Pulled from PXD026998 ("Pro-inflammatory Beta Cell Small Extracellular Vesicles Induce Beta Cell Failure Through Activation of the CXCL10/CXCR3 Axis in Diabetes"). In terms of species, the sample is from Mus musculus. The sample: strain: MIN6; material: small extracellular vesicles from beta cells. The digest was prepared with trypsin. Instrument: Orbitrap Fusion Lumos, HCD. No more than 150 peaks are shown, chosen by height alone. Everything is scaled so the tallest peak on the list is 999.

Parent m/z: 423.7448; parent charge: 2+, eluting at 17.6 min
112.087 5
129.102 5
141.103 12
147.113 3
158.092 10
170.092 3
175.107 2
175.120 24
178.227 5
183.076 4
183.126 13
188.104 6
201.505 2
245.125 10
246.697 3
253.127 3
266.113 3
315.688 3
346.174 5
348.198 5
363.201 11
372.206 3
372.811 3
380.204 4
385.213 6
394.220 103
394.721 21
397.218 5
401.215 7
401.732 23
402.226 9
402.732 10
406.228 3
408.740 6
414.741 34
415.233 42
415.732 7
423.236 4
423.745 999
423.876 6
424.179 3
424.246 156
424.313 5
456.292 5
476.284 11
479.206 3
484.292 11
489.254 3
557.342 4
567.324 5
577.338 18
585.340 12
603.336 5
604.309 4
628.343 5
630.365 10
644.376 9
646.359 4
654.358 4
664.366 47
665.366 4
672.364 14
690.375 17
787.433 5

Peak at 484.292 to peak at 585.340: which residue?
The residue matching the gap of 101.048 is threonine (T), residue mass 101.048.

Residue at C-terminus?
Arginine, written R.

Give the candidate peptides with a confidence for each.
[Delta:H(2)C(2)]-RSTITSR [high, 85%]

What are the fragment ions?
175.120: y1 +R
363.201: y3 +TS
476.284: y4 +I
577.338: y5 +T
664.366: y6 +S
183.126: b1 +[Delta:H(2)C(2)]-R
484.292: b4 +STI
585.340: b5 +T
672.364: b6 +S
158.092: y1-NH3
245.125: y2-NH3
346.174: y3-NH3
646.359: y6-H2O
253.127: b2-NH3
567.324: b5-H2O
654.358: b6-H2O
456.292: a4
557.342: a5
644.376: a6
414.741: parent-H2O 2+
415.233: parent-NH3 2+
423.745: parent 2+
112.087: imm(R-NH3)
415.732: parent-NH3 2+ M+1
424.246: parent 2+ M+1
665.366: y6 M+1

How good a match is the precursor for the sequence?
Expected m/z 423.7432; deviation +3.7 ppm.

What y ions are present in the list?
y1, y3, y4, y5 and y6.

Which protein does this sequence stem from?
H2B.U histone 2 (H2bu2, Q9D2U9), residues 87 to 93; the same sequence is also encoded elsewhere (other genes: 16).

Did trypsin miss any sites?
Count: 1. Location: after R1.